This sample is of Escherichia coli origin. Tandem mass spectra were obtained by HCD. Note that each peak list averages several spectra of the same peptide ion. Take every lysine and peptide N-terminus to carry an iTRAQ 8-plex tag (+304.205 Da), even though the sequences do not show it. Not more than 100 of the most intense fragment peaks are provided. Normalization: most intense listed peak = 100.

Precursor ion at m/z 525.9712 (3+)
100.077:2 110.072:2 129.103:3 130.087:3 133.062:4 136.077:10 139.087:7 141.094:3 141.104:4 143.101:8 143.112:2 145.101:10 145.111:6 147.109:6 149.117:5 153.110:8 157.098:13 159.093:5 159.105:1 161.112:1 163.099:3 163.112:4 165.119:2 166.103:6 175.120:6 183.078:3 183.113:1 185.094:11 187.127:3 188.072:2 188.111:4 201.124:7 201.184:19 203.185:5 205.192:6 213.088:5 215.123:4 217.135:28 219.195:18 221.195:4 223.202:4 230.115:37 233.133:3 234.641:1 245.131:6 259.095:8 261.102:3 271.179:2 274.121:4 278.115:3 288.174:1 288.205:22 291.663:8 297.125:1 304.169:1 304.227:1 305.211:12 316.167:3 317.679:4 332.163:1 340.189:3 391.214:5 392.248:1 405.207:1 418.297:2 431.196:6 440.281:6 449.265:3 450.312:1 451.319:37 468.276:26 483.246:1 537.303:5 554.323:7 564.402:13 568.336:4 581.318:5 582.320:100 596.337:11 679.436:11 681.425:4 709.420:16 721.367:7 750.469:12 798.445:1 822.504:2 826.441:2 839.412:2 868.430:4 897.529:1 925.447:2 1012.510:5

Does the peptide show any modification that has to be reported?
No, nothing to report.

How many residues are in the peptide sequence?
8 residues in total.

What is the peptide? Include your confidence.
YNPFADLK 0.99

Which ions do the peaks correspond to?
136.077 -> immonium Y, 305.211 -> cleaved tag, 316.167 -> internal PFA, 431.196 -> internal PFAD, 440.281 -> a1, 451.319 -> y1, 468.276 -> b1, 554.323 -> a2, 564.402 -> y2, 582.320 -> b2, 679.436 -> y3, 750.469 -> y4, 798.445 -> a4, 826.441 -> b4, 897.529 -> y5, 1012.510 -> b6

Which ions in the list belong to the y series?
y1, y2, y3, y4 and y5.